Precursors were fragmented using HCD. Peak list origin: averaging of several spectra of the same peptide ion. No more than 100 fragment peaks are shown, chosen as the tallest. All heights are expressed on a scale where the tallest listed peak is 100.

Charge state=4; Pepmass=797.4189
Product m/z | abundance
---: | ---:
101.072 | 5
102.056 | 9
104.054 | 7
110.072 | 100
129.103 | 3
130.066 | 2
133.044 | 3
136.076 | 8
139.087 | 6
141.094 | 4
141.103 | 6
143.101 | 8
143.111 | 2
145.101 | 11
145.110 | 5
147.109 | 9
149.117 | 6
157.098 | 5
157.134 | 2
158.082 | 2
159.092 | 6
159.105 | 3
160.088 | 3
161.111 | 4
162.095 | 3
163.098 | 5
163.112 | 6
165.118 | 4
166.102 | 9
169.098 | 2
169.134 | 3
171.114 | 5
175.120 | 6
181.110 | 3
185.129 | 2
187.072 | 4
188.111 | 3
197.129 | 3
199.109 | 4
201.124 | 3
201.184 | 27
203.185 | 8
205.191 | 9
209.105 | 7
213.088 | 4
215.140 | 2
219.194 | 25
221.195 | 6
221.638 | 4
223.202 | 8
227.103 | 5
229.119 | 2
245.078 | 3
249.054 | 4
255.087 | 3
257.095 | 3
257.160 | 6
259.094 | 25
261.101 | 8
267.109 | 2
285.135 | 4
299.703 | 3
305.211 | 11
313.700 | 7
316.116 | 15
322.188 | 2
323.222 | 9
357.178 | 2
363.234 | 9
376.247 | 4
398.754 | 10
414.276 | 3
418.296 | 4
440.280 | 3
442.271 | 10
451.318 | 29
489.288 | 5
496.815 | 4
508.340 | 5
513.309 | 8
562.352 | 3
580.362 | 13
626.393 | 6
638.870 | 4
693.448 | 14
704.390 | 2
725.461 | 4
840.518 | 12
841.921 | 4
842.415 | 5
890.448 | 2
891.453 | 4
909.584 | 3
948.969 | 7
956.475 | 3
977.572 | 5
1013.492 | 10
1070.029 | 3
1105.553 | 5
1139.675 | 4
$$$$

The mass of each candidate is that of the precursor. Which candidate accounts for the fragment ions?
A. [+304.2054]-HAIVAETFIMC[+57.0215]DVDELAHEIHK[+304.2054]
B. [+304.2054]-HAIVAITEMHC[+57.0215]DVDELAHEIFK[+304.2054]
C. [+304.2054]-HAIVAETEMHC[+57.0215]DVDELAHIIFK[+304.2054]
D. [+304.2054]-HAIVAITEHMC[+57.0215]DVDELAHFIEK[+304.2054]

Choice D, [+304.2054]-HAIVAITEHMC[+57.0215]DVDELAHFIEK[+304.2054].

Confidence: 0.99
Marked peaks:
m/z 451.32: y1
m/z 580.36: y2
m/z 693.45: y3
m/z 840.52: y4
m/z 977.57: y5
m/z 489.29: y5++
m/z 890.45: y12++
m/z 442.27: b1
m/z 221.64: b1++
m/z 513.31: b2
m/z 257.16: b2++
m/z 626.39: b3
m/z 313.70: b3++
m/z 725.46: b4
m/z 363.23: b4++
m/z 398.75: b5++
m/z 909.58: b6
m/z 1139.68: b8
m/z 638.87: b9++
m/z 704.39: b10++
m/z 841.92: b12++
m/z 891.45: b13++
m/z 948.97: b14++
m/z 1013.49: b15++
m/z 1070.03: b16++
m/z 1105.55: b17++
m/z 562.35: y2-H2O
m/z 496.82: b7-H2O++
m/z 414.28: a1
m/z 157.13: int(AI-CO)
m/z 171.11: int(VA)
m/z 181.11: int(AH-CO)
m/z 185.13: int(AI)
m/z 197.13: int(IT-H2O)
m/z 209.11: int(AH)
m/z 215.14: int(IT)
m/z 245.08: int(DE)
m/z 267.11: int(EH)
m/z 285.14: int(HF)
m/z 322.19: int(LAH)
m/z 102.06: imm E
m/z 104.05: imm M
m/z 110.07: imm H
m/z 133.04: imm C(cam)
m/z 305.21: whole tag
m/z 842.42: b12++ isotope